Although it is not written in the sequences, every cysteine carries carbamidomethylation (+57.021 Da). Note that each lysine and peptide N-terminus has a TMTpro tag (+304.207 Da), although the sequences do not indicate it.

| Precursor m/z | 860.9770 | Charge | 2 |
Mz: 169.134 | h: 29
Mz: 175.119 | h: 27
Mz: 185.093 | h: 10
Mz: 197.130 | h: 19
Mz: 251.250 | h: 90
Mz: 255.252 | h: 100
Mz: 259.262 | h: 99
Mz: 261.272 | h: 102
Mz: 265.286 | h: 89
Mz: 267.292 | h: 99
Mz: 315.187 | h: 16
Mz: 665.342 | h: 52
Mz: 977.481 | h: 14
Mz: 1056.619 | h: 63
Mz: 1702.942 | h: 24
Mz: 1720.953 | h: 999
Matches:
1) STGDPSQPVLLFR, high, 85%
Chemical formula: C71[13C]7H126N18[15N]2O23; Theoretical neutral mass: 1719.9480 Da; Precursor error: -5.0 ppm; Share of listed intensity explained: 63%; Bond coverage: 3 of 12; Protein: Inosine triphosphate pyrophosphatase (Itpa, A0A9J7G5M3); Neutral mass: 1719.939 Da
Peak identities: 175.119 y1, 665.342 b4, 977.481 b7, 1056.619 y9, 1720.953 parent

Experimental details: Sample from Cricetulus griseus. The enzyme used for digestion was trypsin. Instrument for these spectra: timsTOF Pro.